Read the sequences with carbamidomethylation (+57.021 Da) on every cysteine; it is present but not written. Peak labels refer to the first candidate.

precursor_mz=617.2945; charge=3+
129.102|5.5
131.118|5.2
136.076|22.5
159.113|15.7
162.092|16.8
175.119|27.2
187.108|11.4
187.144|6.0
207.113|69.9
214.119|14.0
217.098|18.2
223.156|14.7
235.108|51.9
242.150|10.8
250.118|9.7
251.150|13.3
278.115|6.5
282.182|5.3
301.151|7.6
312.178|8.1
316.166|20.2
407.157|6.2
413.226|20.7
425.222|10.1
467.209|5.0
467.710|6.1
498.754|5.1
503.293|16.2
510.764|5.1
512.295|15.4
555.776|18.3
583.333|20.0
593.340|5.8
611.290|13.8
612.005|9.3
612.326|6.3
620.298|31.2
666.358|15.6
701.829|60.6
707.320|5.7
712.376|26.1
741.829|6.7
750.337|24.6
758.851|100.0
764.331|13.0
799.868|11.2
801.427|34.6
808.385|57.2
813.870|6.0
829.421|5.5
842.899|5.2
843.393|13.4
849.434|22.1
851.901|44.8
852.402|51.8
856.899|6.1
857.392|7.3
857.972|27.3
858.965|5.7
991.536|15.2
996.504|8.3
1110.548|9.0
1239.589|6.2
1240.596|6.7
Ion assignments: y1 at 175.12, y2 at 312.18, y3 at 413.23, y4 at 512.30, y5 at 583.33, y6 at 712.38, y7 at 849.43, y7^2+ at 425.22, y8 at 996.50, y8^2+ at 498.75, y9 at 1110.55, y9^2+ at 555.78, y10 at 1239.59, y10^2+ at 620.30, y11^2+ at 701.83, y12^2+ at 758.85, y13^2+ at 808.39, y14^2+ at 851.90, b2 at 235.11, y12-NH3^2+ at 750.34, y13-NH3^2+ at 799.87, y14-H2O^2+ at 842.90, y14-NH3^2+ at 843.39, b2-H2O at 217.10, b3-H2O at 316.17, int SV-CO at 159.11, int SV at 187.11, int VN at 214.12, int NY-CO at 250.12, int NY at 278.12, int SVN at 301.15, int NYE at 407.16, Y immonium at 136.08, y14^2+ M+1 at 852.40, y10 M+1 at 1240.60
ID: FSVNYENFHEAVTHR
Match confidence: 99%
Mods: none
Elemental formula: C83H116N24O25
Calculated mass: 1848.8543 Da
Mass error: +4.0 ppm
Organism: Pristionchus pacificus
Order not fixed by the main ion series: none

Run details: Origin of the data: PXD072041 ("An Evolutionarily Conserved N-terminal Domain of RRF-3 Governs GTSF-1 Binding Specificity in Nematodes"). Organisms in this study: Caenorhabditis briggsae and Pristionchus pacificus. Sample conditions: material: whole animals (gravid adults); genotype: wild type; treatment: IgG control (rabbit IgG); time: adult; extract: immunoprecipitation. The protease here was trypsin. The mass spectrometer used was Q Exactive Plus, with HCD as the fragmentation method.